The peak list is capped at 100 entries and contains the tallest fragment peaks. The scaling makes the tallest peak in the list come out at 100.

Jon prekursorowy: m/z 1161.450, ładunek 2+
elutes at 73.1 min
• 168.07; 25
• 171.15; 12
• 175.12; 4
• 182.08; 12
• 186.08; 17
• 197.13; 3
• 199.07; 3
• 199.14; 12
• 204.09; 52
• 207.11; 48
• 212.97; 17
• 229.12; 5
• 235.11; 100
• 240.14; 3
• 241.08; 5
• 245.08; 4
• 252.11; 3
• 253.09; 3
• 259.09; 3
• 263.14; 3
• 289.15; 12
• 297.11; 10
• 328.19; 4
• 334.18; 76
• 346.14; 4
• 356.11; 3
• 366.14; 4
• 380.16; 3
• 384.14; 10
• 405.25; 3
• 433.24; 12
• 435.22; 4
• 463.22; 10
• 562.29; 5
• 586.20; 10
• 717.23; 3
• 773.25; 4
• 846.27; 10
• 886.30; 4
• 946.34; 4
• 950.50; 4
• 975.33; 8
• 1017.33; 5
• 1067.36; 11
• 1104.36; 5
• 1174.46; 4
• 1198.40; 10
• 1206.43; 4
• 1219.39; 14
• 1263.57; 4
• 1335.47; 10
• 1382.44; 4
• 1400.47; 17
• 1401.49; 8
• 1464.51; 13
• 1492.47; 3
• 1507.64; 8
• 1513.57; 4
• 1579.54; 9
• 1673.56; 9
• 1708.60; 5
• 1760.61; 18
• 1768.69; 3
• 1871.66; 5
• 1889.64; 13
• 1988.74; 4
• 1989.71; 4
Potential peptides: {"AYVVESC[Carbamidomethyl]ISDMHDMEEEDY": "99%"}
Modified residues: carbamidomethylation on C7
Formula: C96H140N22O39S3
Bonds covered: 12 of 18
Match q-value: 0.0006
Taxon: Dreissena polymorpha
Neutral mass: 2320.885 Da
Peak annotations: [(171.15, "internal VV-CO"), (182.08, "y1"), (199.14, "internal VV"), (207.11, "a2"), (229.12, "internal VE"), (235.11, "b2"), (241.08, "internal EE-H2O"), (245.08, "internal ED"), (253.09, "internal HD"), (259.09, "internal EE"), (263.14, "internal YV"), (297.11, "y2"), (328.19, "internal VVE"), (334.18, "b3"), (384.14, "internal DMH"), (405.25, "a4"), (433.24, "b4"), (562.29, "b5"), (1067.36, "y8"), (1198.40, "y9"), (1382.44, "y11-H2O"), (1400.47, "y11"), (1507.64, "b13"), (1513.57, "y12"), (1673.56, "y13"), (1760.61, "y14"), (1871.66, "y15-H2O"), (1889.64, "y15"), (1988.74, "y16")]

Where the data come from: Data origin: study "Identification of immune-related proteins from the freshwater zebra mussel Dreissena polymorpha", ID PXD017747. Organism: Dreissena polymorpha. Protease for the digest: trypsin. The instrument used was Q Exactive HF.